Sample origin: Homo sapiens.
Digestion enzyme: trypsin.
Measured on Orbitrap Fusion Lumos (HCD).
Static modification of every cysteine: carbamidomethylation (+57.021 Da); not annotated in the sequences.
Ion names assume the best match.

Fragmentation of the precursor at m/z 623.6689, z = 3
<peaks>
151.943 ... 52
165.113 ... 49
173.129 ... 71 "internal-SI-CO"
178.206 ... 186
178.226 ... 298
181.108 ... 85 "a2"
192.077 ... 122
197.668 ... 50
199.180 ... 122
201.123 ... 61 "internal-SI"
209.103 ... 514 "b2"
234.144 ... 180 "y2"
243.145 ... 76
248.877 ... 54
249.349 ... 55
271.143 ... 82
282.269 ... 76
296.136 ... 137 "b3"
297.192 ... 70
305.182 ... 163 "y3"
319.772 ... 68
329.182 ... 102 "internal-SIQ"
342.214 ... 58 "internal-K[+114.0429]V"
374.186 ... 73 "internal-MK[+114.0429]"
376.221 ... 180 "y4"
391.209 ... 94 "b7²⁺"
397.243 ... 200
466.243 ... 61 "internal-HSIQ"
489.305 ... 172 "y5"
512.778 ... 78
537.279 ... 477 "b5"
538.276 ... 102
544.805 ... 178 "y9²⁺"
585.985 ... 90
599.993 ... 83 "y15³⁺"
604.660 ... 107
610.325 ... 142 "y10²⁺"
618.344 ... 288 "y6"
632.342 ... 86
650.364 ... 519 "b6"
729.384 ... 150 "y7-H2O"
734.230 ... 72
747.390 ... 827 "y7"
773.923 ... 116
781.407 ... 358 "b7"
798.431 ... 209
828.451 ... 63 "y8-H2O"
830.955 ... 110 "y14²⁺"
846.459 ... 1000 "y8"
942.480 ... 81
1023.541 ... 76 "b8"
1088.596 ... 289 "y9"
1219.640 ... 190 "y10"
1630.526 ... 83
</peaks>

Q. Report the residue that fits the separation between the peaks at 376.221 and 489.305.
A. Observed difference: 113.084. Matching residue: leucine or isoleucine (L/I). Residue mass: 113.084.

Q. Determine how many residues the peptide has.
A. 16 amino acid residues.

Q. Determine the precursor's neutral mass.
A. Subtract 1.00728 from the m/z and multiply the result by 3: 1867.985 Da.

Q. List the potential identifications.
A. AHSIQIMK[+114.0429]VEEIAASK
Conf.: firm